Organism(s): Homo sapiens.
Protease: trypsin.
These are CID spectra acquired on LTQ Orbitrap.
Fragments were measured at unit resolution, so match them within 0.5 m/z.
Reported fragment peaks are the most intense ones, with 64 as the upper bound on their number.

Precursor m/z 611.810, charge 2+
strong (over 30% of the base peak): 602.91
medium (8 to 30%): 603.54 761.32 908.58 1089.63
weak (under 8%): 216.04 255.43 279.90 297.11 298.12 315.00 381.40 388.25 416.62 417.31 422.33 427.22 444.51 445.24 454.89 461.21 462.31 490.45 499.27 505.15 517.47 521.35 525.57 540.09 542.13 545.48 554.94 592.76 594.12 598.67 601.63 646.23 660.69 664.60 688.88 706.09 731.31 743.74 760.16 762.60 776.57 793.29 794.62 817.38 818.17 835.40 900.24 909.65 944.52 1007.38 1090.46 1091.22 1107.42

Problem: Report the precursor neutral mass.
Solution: M = (m/z − 1.00728) × 2 = 1221.605 Da.

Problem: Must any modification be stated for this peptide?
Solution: No, none.

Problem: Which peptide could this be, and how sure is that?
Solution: QSVFPFESGKP (prob. 99%)

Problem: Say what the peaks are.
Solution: b2 (216.04), b3 (315.00), y7++ (381.40), y4 (388.25), b4-NH3 (445.24), y8++ (454.89), b4 (462.31), p-H2O++ (602.91), p-NH3++ (603.54), y6-H2O (646.23), b6 (706.09), y7 (761.32), b7-H2O (817.38), b7-NH3 (818.17), y8 (908.58), y8 13C (909.65), y9 (1007.38), b10-H2O (1089.63), b10 (1107.42)